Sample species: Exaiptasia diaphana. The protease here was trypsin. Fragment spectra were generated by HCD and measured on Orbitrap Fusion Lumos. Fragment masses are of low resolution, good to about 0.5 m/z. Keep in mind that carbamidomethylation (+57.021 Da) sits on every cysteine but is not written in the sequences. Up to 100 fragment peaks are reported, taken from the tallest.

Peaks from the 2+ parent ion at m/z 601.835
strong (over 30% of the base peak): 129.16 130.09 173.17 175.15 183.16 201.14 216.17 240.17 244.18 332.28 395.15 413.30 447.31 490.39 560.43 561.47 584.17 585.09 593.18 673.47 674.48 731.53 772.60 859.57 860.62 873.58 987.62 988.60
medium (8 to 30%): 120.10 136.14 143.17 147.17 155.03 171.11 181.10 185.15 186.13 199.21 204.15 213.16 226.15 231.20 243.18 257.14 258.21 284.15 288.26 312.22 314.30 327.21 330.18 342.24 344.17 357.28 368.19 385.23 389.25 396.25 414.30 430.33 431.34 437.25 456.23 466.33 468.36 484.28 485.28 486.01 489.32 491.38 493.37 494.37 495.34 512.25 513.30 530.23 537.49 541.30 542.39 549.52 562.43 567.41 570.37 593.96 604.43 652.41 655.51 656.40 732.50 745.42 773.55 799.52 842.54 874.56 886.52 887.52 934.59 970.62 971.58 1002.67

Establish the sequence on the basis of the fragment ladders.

Precursor: m/z 601.835; charge: 2+; neutral mass: 1201.655 Da.

For the y series, read from the C-terminus and start from water plus a proton (19.018):
y1 147.17: +128.15 = K/Q
y2 204.15: +56.98 = G
y3 332.28: +128.13 = K/Q
y4 447.31: +115.03 = D
y5 560.43: +113.12 = L/I
y6 673.47: +113.04 = L/I
y7 772.60: +99.13 = V
y8 873.58: +100.98 = T
y9 1002.67: +129.09 = E
Last y -> MH+ (whole peptide): 199.99 = possibly A + E, or L/I + S, or T + V (order not shown)

b series, read from the N-terminus, starting from a proton (1.007):
b2 201.14: +200.13 = possibly A + E, or L/I + S, or T + V (order not shown)
b3 330.18: +129.04 = E
b4 431.34: +101.16 = T
b5 530.23: +98.89 = V

These steps get as far as [200.13 Da]ETVLLD(K/Q)G(K/Q), leaving the gaps open. L stands for leucine or isoleucine, which have the same mass.

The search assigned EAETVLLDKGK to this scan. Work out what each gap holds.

200.13 = EA (calculated 200.080)
The peptide's calculated mass is 1201.655 Da.

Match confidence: almost certain, 99%
Peak annotations: 129.16 y1-H2O; 147.17 y1; 173.17 a2; 183.16 b2-H2O; 201.14 b2; 204.15 y2; 312.22 b3-H2O; 314.30 y3-H2O; 330.18 b3; 332.28 y3; 413.30 b4-H2O; 430.33 y4-NH3; 431.34 b4; 447.31 y4; 512.25 b5-H2O; 530.23 b5; 537.49 y10 2+; 542.39 y5-H2O; 560.43 y5; 593.18 p-H2O 2+; 656.40 y6-NH3; 673.47 y6; 674.48 y6 isotope; 772.60 y7; 773.55 y7 isotope; 873.58 y8; 874.56 y8 isotope; 1002.67 y9